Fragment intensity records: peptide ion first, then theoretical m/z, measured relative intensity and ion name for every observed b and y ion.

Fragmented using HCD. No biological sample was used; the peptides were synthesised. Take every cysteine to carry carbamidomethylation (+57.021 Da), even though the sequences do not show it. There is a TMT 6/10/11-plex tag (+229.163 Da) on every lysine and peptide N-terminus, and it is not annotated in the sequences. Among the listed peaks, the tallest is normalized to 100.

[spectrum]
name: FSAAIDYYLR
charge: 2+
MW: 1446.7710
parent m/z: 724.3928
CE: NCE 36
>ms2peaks
175.119 37.0 (y1)
288.203 4.0 (y2)
377.239 18.0 (b1)
451.266 4.0 (y3)
464.271 14.0 (b2)
535.308 19.0 (b3)
606.345 40.0 (b4)
614.330 100.0 (y4)
719.429 15.0 (b5)
729.357 6.0 (y5)
834.456 98.0 (b6)
842.441 4.0 (y6)
913.478 7.0 (y7)
984.515 8.0 (y8)
997.519 27.0 (b7)
1071.547 22.0 (y9)
1160.583 10.0 (b8)
1273.667 7.0 (b9)

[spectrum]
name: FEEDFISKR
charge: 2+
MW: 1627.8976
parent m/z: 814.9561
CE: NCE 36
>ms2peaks
175.119 41.0 (y1)
377.239 25.0 (b1)
440.284 30.0 (y5^2)
497.798 13.0 (y6^2)
506.281 31.0 (b2)
532.377 5.0 (y2)
562.319 10.0 (y7^2)
619.409 14.0 (y3)
635.324 17.0 (b3)
727.900 29.0 (b8^2)
732.493 6.0 (y4)
750.351 100.0 (b4)
879.561 100.0 (y5)
897.419 16.0 (b5)
994.588 25.0 (y6)
1010.503 15.0 (b6)
1097.535 3.0 (b7)
1123.631 20.0 (y7)
1252.673 27.0 (y8)
1454.793 32.0 (b8)

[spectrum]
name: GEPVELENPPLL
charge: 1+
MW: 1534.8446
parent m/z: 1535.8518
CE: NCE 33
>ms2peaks
245.186 2.0 (y2)
287.192 4.0 (b1)
342.239 10.0 (y3)
416.234 45.0 (b2)
439.292 64.0 (y4)
513.287 7.0 (b3)
553.334 3.0 (y5)
612.355 23.0 (b4)
741.398 64.0 (b5)
854.482 39.0 (b6)
983.525 62.0 (b7)
1097.568 100.0 (b8)
1194.620 12.0 (b9)
1404.757 4.0 (b11)